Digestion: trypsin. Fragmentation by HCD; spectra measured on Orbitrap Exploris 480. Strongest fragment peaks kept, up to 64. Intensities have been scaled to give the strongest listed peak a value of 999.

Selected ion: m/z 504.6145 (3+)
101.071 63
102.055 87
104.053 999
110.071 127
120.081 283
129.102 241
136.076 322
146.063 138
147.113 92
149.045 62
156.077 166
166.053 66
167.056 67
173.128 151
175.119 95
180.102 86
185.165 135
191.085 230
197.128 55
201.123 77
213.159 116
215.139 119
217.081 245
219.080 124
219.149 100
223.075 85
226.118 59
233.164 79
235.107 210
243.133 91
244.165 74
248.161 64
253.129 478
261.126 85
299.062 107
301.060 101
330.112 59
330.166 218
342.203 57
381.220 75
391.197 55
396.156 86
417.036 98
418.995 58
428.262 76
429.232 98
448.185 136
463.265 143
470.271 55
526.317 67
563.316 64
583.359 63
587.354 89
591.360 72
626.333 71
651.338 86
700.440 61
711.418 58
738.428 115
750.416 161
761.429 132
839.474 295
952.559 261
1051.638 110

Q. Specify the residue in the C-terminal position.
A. Histidine (H).

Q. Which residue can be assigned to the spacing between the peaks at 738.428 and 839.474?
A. Gap: 101.046 | Match: threonine (T) | Residue mass: 101.048

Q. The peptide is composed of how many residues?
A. The peptide is 13 residues long.

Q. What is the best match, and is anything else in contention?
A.
1. MSEIVITFKPIPH [confident, 99%]

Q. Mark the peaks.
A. 156.077 y1; 253.129 y2; 463.265 y4; 591.360 y5; 738.428 y6; 839.474 y7; 952.559 y8; 526.317 y9++; 219.080 b2; 330.112 b3-H2O; 191.085 a2; 185.165 int IV-CO; 197.128 int IT-H2O; 213.159 int IV; 215.139 int IT; 217.081 int SE; 243.133 int EI; 330.166 int SEI; 342.203 int EIV; 429.232 int SEIV; 102.055 imm. E; 104.053 imm. M; 110.071 imm. H; 120.081 imm. F